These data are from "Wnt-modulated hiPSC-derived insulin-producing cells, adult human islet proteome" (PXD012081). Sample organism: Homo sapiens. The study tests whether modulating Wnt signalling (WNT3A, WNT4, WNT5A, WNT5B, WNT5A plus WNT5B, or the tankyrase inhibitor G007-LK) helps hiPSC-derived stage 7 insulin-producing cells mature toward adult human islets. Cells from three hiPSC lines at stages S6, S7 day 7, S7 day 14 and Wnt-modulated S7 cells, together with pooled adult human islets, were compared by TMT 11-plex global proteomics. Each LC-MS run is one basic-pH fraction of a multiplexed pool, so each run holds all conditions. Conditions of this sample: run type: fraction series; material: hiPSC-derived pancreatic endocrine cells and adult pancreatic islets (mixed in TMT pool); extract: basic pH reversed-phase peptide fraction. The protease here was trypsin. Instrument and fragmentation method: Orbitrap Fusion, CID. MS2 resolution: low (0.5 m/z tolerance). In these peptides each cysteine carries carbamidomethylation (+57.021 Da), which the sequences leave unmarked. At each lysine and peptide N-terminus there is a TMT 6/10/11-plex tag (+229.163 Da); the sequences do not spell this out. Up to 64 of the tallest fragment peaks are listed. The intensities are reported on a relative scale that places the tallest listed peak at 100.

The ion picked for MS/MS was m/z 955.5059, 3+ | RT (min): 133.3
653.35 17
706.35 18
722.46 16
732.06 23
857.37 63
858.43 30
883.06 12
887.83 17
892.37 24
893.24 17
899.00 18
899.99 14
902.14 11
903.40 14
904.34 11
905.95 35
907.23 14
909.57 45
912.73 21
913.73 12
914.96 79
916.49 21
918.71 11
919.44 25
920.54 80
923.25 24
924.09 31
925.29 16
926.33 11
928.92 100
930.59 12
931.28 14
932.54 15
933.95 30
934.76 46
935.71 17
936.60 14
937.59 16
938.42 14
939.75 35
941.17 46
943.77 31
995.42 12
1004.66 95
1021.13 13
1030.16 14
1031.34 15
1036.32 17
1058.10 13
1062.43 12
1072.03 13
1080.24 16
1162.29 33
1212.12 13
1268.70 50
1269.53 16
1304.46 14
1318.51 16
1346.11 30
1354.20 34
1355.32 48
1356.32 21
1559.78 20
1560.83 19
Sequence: unidentified